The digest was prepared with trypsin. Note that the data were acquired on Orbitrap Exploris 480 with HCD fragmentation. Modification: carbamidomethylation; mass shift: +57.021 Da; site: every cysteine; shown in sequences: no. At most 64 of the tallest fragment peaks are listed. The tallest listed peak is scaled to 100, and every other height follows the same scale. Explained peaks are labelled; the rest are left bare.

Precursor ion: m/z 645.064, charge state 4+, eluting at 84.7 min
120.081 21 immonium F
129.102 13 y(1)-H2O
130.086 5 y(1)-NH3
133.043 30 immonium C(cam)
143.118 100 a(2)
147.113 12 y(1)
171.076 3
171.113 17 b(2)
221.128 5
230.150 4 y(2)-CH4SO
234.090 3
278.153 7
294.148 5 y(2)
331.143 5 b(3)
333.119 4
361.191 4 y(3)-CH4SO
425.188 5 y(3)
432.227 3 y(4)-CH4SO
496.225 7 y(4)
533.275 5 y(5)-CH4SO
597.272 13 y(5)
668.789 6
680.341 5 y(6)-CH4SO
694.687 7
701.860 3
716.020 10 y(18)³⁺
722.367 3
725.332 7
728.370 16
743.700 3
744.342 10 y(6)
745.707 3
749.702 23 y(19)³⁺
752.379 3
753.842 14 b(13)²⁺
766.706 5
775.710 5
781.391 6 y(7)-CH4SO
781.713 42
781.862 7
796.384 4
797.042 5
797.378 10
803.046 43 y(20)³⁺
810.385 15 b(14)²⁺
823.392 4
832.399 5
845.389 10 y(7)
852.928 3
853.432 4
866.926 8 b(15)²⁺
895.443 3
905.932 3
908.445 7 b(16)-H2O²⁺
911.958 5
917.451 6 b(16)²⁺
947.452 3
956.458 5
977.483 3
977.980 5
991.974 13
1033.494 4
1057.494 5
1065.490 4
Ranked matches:
* GLCTGCSRLDRTEIITFTAMM(+15.99)K: low
* GLCTGCSRLDRTEIITFTAM(+15.99)MK: low
Positional isomers that this scan does not fully resolve.
Measured neutral mass: 2576.227 Da